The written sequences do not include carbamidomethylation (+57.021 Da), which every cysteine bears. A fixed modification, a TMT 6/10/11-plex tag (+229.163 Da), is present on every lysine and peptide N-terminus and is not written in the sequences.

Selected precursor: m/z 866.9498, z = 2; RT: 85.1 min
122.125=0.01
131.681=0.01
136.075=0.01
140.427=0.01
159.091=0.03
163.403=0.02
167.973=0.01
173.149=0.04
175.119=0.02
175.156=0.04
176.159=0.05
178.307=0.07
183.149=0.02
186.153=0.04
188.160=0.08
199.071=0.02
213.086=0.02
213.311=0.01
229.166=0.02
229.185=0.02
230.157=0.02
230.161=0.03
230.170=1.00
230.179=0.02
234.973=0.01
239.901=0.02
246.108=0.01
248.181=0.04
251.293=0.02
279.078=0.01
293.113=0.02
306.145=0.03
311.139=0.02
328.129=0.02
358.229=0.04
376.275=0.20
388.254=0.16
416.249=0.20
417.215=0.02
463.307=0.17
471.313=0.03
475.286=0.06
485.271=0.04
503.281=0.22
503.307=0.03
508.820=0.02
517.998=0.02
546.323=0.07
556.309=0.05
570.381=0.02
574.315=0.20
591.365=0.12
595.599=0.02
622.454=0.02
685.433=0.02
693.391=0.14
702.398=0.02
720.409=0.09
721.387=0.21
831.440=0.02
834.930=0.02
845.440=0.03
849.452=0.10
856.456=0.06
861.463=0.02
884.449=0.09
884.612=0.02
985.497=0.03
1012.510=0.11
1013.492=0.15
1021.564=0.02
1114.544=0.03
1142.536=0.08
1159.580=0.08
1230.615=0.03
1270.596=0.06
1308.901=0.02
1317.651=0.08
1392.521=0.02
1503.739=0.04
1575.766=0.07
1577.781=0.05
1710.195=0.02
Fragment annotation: 376.275 -> y(1) +K | 463.307 -> y(2) +S | 591.365 -> y(3) +Q | 720.409 -> y(4) +E | 849.452 -> y(5) +E | 1012.510 -> y(6) +Y | 1159.580 -> y(7) +F | 1230.615 -> y(8) +A | 1317.651 -> y(9) +S | 416.249 -> b(1) +W | 503.281 -> b(2) +S | 574.315 -> b(3) +A | 721.387 -> b(4) +F | 884.449 -> b(5) +Y | 1013.492 -> b(6) +E | 1142.536 -> b(7) +E | 1270.596 -> b(8) +Q | 702.398 -> y(4)-H2O | 831.440 -> y(5)-H2O | 485.271 -> b(2)-H2O | 556.309 -> b(3)-H2O | 388.254 -> a(1) | 475.286 -> a(2) | 546.323 -> a(3) | 693.391 -> a(4) | 856.456 -> a(5) | 985.497 -> a(6) | 1114.544 -> a(7) | 293.113 -> YE internal | 306.145 -> SAF internal | 311.139 -> FY internal | 136.075 -> imm. Y | 159.091 -> imm. W | 230.170 -> cleaved tag
Candidates:
* WSAFYEEQSK, 99%
Modifications: only the fixed ones | Elemental formula: C75[13C]8H119N15[15N]2O23 | Matched intensity: 75% | Bonds covered: 9 of 9 | Protein match: Angiotensin-converting enzyme 2 (Ace2, Q8R0I0) | Residues: 69-78 | Organism: Mus musculus

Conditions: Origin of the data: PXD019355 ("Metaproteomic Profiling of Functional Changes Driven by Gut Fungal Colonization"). The specimen is from Mus musculus. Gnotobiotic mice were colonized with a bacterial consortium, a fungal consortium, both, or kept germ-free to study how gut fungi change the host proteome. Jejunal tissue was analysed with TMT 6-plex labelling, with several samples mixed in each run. Conditions of this sample: material: jejunal tissue. The proteins were cleaved with trypsin. Acquisition: HCD on Orbitrap Fusion Lumos.